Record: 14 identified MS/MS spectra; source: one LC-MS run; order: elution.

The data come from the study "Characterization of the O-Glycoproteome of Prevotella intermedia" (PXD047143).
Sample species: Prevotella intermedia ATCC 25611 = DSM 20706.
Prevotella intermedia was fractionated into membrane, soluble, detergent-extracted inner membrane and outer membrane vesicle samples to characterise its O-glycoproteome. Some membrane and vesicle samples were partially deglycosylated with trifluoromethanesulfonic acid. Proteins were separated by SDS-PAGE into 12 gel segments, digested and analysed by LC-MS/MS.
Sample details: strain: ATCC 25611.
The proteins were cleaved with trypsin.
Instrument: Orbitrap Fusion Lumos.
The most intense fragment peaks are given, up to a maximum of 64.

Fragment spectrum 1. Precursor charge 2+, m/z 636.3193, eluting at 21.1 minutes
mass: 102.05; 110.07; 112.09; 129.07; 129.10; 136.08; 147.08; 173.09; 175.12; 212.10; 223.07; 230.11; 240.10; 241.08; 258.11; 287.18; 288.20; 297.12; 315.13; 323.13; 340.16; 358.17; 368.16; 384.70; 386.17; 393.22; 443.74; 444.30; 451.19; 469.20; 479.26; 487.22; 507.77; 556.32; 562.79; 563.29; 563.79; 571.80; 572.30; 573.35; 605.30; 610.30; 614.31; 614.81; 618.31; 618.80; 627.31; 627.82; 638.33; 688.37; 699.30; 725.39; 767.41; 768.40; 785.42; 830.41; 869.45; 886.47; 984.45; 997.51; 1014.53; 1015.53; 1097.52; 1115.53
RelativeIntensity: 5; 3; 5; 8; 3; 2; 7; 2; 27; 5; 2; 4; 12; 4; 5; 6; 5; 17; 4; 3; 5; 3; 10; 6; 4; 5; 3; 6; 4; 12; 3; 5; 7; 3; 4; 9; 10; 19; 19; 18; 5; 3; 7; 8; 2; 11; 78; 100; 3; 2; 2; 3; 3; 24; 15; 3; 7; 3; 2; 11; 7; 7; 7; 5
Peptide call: EQGATPDEIRR
ID confidence: very high
Formula: C51H86N18O20
Mass error: -2.0 ppm
Bond coverage: 9 of 10
Neutral mass: 1270.624 Da
Assigned peaks: a1 = 102.05, imm R-NH3 = 112.09, int. GA = 129.07, int. AT = 173.09, y1 = 175.12, a2 = 230.11, b2-H2O = 240.10, b2-NH3 = 241.08, b2 = 258.11, b3-H2O = 297.12, b3 = 315.13, a4 = 358.17, b4-H2O = 368.16, y6-NH3++ = 384.70, b4 = 386.17, y6++ = 393.22, y7++ = 443.74, y3 = 444.30, b5-H2O = 469.20, y8++ = 479.26, b5 = 487.22, y9++ = 507.77, y4-NH3 = 556.32, y10-H2O++ = 562.79, y10-NH3++ = 563.29, y10-NH3++ isotope = 563.79, y10++ = 571.80, y10++ isotope = 572.30, y4 = 573.35, prec-H2O++ = 627.31, prec-H2O++ isotope = 627.82, y5 = 688.37, b7 = 699.30, y6-H2O = 767.41, y6-NH3 = 768.40, y6 = 785.42, y7-NH3 = 869.45, y7 = 886.47, y9-NH3 = 997.51, y9 = 1014.53, y9 isotope = 1015.53, b10 = 1097.52

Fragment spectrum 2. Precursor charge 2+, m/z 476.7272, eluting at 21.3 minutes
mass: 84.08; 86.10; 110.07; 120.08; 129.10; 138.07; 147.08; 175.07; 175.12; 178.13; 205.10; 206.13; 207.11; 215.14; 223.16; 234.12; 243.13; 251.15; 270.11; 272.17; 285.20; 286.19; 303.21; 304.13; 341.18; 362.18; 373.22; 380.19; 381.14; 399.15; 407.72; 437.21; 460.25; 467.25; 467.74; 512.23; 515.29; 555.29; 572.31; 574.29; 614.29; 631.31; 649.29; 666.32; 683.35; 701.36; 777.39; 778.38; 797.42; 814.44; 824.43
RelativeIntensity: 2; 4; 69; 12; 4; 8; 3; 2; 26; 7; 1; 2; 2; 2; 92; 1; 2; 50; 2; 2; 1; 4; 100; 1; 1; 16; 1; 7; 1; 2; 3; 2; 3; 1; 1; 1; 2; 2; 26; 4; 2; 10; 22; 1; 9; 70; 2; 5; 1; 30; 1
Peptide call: SSFGNSTPR
ID confidence: high
Formula: C39H61N13O15
Mass error: -1.2 ppm
Bond coverage: 7 of 8
Neutral mass: 951.440 Da
Assigned peaks: imm F = 120.08, a2 = 147.08, b2 = 175.07, y1 = 175.12, y2 = 272.17, b3-H2O = 304.13, y3 = 373.22, y4 = 460.25, y5 = 574.29, y6-NH3 = 614.29, y6 = 631.31, y7 = 778.38

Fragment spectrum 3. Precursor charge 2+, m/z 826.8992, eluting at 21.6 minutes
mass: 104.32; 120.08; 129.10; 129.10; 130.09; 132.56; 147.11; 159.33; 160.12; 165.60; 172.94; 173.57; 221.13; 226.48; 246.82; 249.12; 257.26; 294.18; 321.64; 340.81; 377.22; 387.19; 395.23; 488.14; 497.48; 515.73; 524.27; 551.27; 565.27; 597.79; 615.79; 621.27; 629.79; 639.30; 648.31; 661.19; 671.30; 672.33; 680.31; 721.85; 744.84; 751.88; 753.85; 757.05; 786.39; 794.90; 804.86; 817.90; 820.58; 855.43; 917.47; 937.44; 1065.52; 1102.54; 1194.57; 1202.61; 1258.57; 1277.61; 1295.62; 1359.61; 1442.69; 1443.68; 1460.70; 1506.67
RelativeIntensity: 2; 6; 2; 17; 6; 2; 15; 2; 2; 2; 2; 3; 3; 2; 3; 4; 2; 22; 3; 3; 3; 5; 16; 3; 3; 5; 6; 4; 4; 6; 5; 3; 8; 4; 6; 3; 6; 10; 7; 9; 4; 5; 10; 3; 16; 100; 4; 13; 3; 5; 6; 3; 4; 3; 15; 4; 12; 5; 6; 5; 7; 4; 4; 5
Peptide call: KEEERPNM[Oxidation]VETFK
ID confidence: very high
Formula: C70H113N19O25S
Mass error: -2.3 ppm
Bond coverage: 7 of 12
Organism: Prevotella intermedia
Neutral mass: 1651.784 Da
Assigned peaks: imm F = 120.08, y1-H2O = 129.10, y1-NH3 = 130.09, y1 = 147.11, y2 = 294.18, y3-H2O = 377.22, b3 = 387.19, y3 = 395.23, b8++ = 515.73, y4 = 524.27, b9++ = 565.27, b10-NH3++ = 621.27, b10++ = 629.79, b11-H2O++ = 671.30, b5 = 672.33, b11++ = 680.31, b12-H2O++ = 744.84, b12++ = 753.85, prec-CH4SO++ = 794.90, prec-H2O++ = 817.90, y8-CH4SO = 917.47, b9-CH4SO = 1065.52, b10-CH4SO = 1194.57, y10-CH4SO = 1202.61, b10 = 1258.57, b11-CH4SO = 1295.62, b11 = 1359.61, b12-CH4SO = 1442.69, y12-CH4SO = 1460.70, b12 = 1506.67

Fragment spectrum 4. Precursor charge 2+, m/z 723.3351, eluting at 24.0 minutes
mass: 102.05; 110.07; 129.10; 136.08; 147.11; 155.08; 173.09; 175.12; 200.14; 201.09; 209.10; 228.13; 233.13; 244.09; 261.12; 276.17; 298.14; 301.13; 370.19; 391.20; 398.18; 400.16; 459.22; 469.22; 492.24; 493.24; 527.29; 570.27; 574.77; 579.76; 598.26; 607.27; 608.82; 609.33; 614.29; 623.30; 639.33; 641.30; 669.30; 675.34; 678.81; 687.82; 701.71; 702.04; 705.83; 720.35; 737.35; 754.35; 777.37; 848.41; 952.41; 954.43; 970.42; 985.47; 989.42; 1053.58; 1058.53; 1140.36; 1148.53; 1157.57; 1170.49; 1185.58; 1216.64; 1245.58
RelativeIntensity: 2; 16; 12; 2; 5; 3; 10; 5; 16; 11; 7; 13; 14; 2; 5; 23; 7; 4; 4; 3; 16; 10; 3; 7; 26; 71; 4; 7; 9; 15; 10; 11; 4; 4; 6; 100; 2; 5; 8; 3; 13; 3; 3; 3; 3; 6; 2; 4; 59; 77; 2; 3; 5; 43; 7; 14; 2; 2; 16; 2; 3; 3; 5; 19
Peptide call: AEPYHAGLDSETR
ID confidence: very high
Formula: C61H92N18O23
Mass error: -1.8 ppm
Bond coverage: 11 of 12
Neutral mass: 1444.656 Da
Assigned peaks: imm E = 102.05, imm H = 110.07, imm Y = 136.08, a2 = 173.09, y1 = 175.12, b2 = 201.09, int. HA = 209.10, int. PY-CO = 233.13, int. PY = 261.12, y2 = 276.17, b3 = 298.14, int. YH = 301.13, int. PYH = 398.18, int. PYHA = 469.22, y4 = 492.24, y9++ = 493.24, a5 = 570.27, y10++ = 574.77, b5 = 598.26, y5 = 607.27, y11-H2O++ = 614.29, y11++ = 623.30, int. PYHAGL = 639.33, a6 = 641.30, b6 = 669.30, y12-H2O++ = 678.81, y12++ = 687.82, y6 = 720.35, y7 = 777.37, y8 = 848.41, b9 = 954.43, y9 = 985.47, y10 = 1148.53, y11 = 1245.58

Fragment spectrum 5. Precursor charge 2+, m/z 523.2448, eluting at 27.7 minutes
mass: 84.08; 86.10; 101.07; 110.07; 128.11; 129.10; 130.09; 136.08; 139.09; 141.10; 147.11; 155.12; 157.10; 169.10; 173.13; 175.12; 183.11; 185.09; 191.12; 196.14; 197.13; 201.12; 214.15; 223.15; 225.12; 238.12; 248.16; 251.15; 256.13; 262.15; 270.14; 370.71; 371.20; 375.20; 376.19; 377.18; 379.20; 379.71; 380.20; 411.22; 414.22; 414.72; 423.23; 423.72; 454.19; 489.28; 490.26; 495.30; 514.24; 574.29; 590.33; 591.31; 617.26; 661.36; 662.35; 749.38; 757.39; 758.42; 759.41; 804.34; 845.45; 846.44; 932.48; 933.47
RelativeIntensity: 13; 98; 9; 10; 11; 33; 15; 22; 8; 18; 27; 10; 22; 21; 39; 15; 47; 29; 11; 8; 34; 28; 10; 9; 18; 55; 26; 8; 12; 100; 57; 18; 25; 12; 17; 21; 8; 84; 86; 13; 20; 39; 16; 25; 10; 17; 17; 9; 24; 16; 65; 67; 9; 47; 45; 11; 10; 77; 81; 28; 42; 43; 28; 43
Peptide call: QLDDYYTK
ID confidence: very high
Formula: C47H68N10O17
Mass error: -1.3 ppm
Bond coverage: 5 of 7
Neutral mass: 1044.475 Da
Assigned peaks: imm K-NH3 = 84.08, imm L/I = 86.10, a1 = 101.07, y1-H2O = 129.10, y1-NH3 = 130.09, imm Y = 136.08, y1 = 147.11, a2 = 214.15, b2-NH3 = 225.12, y2 = 248.16, y3 = 411.22, b4-H2O = 454.19, prec-H2O++ = 514.24, y4 = 574.29, b5-H2O = 617.26, y6 = 804.34
Apparently also in the isolation window: LSSPATLNSR, charge 2, m/z 523.28; its peaks: y1 = 175.12, b2 = 201.12, y2 = 262.15, y3 = 376.19, y4 = 489.28, y5 = 590.33, y6 = 661.36, y7 = 758.42, y8 = 845.45, y9 = 932.48

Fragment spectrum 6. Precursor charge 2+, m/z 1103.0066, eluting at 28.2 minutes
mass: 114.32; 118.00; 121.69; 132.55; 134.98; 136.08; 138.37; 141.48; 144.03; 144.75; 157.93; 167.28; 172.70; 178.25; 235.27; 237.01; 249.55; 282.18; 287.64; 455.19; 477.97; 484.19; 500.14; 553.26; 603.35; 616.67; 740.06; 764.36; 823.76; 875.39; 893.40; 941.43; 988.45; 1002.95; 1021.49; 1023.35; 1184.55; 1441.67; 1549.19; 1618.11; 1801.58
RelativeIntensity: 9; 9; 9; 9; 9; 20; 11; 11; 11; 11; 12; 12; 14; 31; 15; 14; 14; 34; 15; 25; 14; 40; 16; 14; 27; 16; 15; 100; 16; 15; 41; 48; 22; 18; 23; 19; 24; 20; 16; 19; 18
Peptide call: LSVYNSNDQYKEPNNEYK
ID confidence: high
Formula: C96H141N25O35
Mass error: -1.6 ppm
Bond coverage: 6 of 17
Neutral mass: 2203.999 Da
Assigned peaks: imm Y = 136.08, b3-H2O = 282.18, int. EPNN = 455.19, y4 = 553.26, y6 = 764.36, b8-H2O = 875.39, b8 = 893.40, y16++ = 1002.95, y8 = 1021.49, y9 = 1184.55, b12 = 1441.67

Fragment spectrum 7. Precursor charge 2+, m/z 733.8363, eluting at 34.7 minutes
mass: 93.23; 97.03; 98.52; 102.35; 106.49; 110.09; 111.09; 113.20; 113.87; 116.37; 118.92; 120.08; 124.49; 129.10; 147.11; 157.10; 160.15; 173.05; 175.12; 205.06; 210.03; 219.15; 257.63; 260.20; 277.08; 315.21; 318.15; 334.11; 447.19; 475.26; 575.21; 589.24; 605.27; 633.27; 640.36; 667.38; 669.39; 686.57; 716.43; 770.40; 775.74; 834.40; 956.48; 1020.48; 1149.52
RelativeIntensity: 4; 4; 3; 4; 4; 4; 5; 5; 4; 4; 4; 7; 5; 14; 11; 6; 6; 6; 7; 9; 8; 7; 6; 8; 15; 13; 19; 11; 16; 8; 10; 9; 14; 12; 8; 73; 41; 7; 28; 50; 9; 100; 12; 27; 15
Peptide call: LGM[Oxidation]EWPQM[Oxidation]SDLK
ID confidence: high
Formula: C63H99N15O21S2
Mass error: -0.1 ppm
Bond coverage: 5 of 11
Neutral mass: 1465.658 Da
Assigned peaks: y1-H2O = 129.10, y1 = 147.11, y2 = 260.20, b3 = 318.15, int. GM[Oxidation]E = 334.11, b4 = 447.19, int. PQM[Oxidation]SD = 575.21, a5 = 605.27, b5 = 633.27, y7-CH4SO = 770.40, y7 = 834.40, y8-CH4SO = 956.48, y8 = 1020.48, y9 = 1149.52

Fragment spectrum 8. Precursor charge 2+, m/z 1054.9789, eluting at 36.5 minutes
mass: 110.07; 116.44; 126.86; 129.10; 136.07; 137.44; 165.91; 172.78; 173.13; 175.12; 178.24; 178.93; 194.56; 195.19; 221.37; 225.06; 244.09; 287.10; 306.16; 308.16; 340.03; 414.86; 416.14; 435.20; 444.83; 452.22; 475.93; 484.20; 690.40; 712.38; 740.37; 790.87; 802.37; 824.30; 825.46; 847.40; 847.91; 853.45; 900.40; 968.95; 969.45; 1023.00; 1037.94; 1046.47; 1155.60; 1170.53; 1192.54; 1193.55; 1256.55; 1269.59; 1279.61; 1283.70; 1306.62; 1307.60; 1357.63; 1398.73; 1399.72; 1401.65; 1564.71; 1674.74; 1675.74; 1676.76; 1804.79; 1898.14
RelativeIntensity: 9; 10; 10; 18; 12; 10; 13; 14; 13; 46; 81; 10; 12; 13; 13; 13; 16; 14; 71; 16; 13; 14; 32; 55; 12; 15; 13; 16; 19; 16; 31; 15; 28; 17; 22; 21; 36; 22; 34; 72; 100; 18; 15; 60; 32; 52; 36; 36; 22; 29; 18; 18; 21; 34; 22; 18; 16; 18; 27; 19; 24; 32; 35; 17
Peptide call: GDNELYMVGNVPNRDEMR
ID confidence: high
Formula: C86H137N27O31S2
Mass error: +0.8 ppm
Bond coverage: 8 of 17
Neutral mass: 2107.943 Da
Assigned peaks: imm Y = 136.07, y1 = 175.12, b3 = 287.10, y2 = 306.16, b4 = 416.14, y3 = 435.20, y13++ = 790.87, y6-H2O = 802.37, y14++ = 847.40, y14++ isotope = 847.91, y7-NH3 = 900.40, y16++ = 968.95, y16++ isotope = 969.45, prec-NH3++ = 1046.47, y10-NH3 = 1170.53, b11 = 1192.54, b11 isotope = 1193.55, y11-NH3 = 1269.59, b15 = 1674.74, b15 isotope = 1675.74
Apparently also in the isolation window: YPQTHLLPVYTDDNTGM[Oxidation]K, charge 2, m/z 1055.00; its peaks: y4 = 452.22, b6 = 740.37, b7 = 853.45, y11 = 1256.55

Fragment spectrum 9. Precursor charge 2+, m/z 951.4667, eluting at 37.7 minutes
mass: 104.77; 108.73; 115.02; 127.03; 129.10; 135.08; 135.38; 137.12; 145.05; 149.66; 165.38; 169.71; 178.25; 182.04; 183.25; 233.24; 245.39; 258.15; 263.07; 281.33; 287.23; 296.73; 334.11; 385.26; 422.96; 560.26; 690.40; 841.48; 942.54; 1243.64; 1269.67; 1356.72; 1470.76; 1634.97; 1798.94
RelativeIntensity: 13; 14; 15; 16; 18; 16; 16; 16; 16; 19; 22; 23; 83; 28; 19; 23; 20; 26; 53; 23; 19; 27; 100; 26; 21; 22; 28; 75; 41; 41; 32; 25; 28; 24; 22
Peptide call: DM[Oxidation]AVEAGNGVTPQQLVEK
ID confidence: high
Formula: C79H132N22O30S
Mass error: -0.6 ppm
Bond coverage: 4 of 17
Neutral mass: 1900.919 Da
Assigned peaks: y1-H2O = 129.10, y2-H2O = 258.15, b2 = 263.07, b3 = 334.11, y7 = 841.48, y12 = 1269.67

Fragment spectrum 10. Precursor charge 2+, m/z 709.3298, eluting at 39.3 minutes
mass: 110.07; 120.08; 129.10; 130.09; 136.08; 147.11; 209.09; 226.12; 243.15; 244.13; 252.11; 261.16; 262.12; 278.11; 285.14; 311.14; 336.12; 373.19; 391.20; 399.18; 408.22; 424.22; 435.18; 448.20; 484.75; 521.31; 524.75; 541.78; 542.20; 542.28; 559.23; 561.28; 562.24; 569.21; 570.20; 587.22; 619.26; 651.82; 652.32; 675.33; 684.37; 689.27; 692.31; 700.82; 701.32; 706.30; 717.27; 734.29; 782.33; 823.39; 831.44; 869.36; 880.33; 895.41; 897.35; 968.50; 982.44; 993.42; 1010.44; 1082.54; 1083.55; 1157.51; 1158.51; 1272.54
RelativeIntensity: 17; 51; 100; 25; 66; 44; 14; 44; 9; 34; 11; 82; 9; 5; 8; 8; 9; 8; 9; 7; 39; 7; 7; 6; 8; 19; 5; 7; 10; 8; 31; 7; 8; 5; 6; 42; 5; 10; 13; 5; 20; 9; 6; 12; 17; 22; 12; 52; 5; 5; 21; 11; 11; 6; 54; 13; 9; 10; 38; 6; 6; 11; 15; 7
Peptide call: DGYNHFYLFNK
ID confidence: very high
Formula: C68H88N16O18
Mass error: -0.8 ppm
Bond coverage: 9 of 10
Neutral mass: 1416.645 Da
Assigned peaks: imm H = 110.07, imm F = 120.08, y1-H2O = 129.10, y1-NH3 = 130.09, imm Y = 136.08, y1 = 147.11, y2-H2O = 243.15, y2-NH3 = 244.13, int. NH = 252.11, y2 = 261.16, int. FN = 262.12, int. YN = 278.11, int. HF = 285.14, int. FY = 311.14, b3 = 336.12, y3-NH3 = 391.20, int. NHF = 399.18, y3 = 408.22, int. FYL = 424.22, int. HFY = 448.20, y7++ = 484.75, y4 = 521.31, y8++ = 541.78, y8++ isotope = 542.28, a5 = 559.23, int. HFYL = 561.28, int. YNHF = 562.24, b5-H2O = 569.21, b5-NH3 = 570.20, b5 = 587.22, y10++ = 651.82, y10++ isotope = 652.32, y5 = 684.37, prec-NH3++ = 700.82, prec-NH3++ isotope = 701.32, a6 = 706.30, b6-NH3 = 717.27, b6 = 734.29, y6 = 831.44, a7 = 869.36, b7-NH3 = 880.33, b7 = 897.35, y7 = 968.50, a8 = 982.44, b8-NH3 = 993.42, b8 = 1010.44, y8 = 1082.54, y8 isotope = 1083.55, b9 = 1157.51, b9 isotope = 1158.51

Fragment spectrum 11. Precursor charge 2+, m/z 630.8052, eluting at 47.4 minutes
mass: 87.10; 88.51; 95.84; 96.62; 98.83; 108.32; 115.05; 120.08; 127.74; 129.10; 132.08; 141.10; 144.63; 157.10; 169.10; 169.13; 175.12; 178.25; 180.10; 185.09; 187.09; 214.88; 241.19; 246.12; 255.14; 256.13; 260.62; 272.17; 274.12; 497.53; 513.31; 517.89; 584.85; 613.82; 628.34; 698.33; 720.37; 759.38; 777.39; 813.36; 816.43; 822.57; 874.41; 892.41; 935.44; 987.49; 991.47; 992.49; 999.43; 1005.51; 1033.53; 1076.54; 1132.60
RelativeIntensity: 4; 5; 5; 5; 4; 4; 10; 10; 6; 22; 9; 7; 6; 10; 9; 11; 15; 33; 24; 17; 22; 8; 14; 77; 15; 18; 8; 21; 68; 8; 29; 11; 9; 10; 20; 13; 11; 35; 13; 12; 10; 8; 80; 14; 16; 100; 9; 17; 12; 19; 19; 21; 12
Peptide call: SWLDMDLQPR
ID confidence: very high
Formula: C55H85N15O17S
Mass error: -0.8 ppm
Bond coverage: 7 of 9
Organism: Prevotella intermedia
Neutral mass: 1259.596 Da
Assigned peaks: y1 = 175.12, a2 = 246.12, y2-NH3 = 255.14, y2 = 272.17, b2 = 274.12, y4 = 513.31, y5 = 628.34, y6 = 759.38, y7 = 874.41, y8 = 987.49

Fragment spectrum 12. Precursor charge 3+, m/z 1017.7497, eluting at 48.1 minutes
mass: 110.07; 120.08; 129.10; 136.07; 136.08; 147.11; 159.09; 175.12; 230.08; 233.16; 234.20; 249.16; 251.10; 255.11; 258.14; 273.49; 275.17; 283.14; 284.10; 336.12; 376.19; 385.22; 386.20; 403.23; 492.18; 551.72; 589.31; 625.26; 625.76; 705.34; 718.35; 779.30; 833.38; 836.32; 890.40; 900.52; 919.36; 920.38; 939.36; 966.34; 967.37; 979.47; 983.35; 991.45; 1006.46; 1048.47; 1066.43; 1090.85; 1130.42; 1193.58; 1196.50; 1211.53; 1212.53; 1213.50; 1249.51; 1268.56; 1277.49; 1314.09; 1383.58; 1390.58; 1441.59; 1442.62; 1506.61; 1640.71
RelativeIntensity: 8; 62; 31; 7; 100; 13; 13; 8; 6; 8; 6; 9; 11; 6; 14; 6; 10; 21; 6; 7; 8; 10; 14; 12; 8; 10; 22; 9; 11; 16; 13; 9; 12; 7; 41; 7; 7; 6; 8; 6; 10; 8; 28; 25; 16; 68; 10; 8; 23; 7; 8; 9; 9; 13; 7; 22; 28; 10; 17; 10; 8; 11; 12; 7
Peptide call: YFEDHSGM[Oxidation]FFLDYDGYGTGDEWQQK
ID confidence: very high
Formula: C139H179N31O46S
Mass error: -2.2 ppm
Bond coverage: 18 of 24
Neutral mass: 3050.227 Da
Assigned peaks: imm H = 110.07, imm F = 120.08, y1-H2O = 129.10, imm Y = 136.08, y1 = 147.11, imm W = 159.09, y2-NH3 = 258.14, y2 = 275.17, a2 = 283.14, int. YDG = 336.12, int. FLD = 376.19, y3-H2O = 385.22, y3-NH3 = 386.20, y3 = 403.23, b8++ = 492.18, y4 = 589.31, y5 = 718.35, b6 = 779.30, y6 = 833.38, b7 = 836.32, y7 = 890.40, b8-CH4SO = 919.36, b8 = 983.35, y8 = 991.45, y9 = 1048.47, b9-CH4SO = 1066.43, b9 = 1130.42, y10 = 1211.53, y10 isotope = 1212.53, b10-CH4SO = 1213.50, y11 = 1268.56, b10 = 1277.49, y12 = 1383.58, b11 = 1390.58

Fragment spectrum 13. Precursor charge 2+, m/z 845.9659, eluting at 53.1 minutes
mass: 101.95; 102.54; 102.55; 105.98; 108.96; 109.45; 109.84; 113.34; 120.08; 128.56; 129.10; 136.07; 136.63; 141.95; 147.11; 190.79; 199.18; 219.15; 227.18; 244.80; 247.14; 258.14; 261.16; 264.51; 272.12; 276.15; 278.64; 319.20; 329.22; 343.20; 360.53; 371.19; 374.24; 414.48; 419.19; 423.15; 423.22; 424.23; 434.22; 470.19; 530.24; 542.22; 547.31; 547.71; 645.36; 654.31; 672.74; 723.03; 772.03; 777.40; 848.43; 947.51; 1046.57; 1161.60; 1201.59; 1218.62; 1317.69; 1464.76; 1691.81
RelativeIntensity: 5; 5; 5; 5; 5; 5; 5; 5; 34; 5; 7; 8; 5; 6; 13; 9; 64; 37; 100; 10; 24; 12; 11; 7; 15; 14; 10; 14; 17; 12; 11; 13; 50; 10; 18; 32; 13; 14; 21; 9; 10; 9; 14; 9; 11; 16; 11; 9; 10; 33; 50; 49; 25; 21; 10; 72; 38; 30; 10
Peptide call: ILFVGDVVATEIDATK
ID confidence: very high
Formula: C77H127N17O25
Mass error: -1.0 ppm
Bond coverage: 12 of 15
Neutral mass: 1689.917 Da
Assigned peaks: imm F = 120.08, y1-H2O = 129.10, y1 = 147.11, a2 = 199.18, int. FV-CO = 219.15, b2 = 227.18, int. FV = 247.14, int. LF = 261.16, int. VGD = 272.12, y3 = 319.20, int. VGDV = 371.19, b3 = 374.24, int. FVGD = 419.19, y4 = 434.22, y5 = 547.31, b6 = 645.36, y7 = 777.40, y8 = 848.43, y9 = 947.51, y10 = 1046.57, y11 = 1161.60, y12-NH3 = 1201.59, y12 = 1218.62, y13 = 1317.69, y14 = 1464.76

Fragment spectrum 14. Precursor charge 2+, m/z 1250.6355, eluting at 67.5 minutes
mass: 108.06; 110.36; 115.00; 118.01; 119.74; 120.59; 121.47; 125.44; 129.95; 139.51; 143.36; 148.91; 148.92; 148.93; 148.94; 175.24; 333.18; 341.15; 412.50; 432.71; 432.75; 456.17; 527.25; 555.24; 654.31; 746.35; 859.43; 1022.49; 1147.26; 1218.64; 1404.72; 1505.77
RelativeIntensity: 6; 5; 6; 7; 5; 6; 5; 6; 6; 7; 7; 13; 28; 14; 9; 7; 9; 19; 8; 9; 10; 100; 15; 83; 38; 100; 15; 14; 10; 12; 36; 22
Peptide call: [Gln->pyro-Glu]-QSAADVVLDITPTAIYLPQMGGEK
ID confidence: high
Formula: C111H178N26O37S
Mass error: -0.1 ppm
Bond coverage: 10 of 23
Neutral mass: 2499.256 Da
Assigned peaks: y3 = 333.18, b4 = 341.15, b5 = 456.17, a6 = 527.25, b6 = 555.24, b7 = 654.31, y7 = 746.35, y8 = 859.43, y9 = 1022.49, y13 = 1404.72, y14 = 1505.77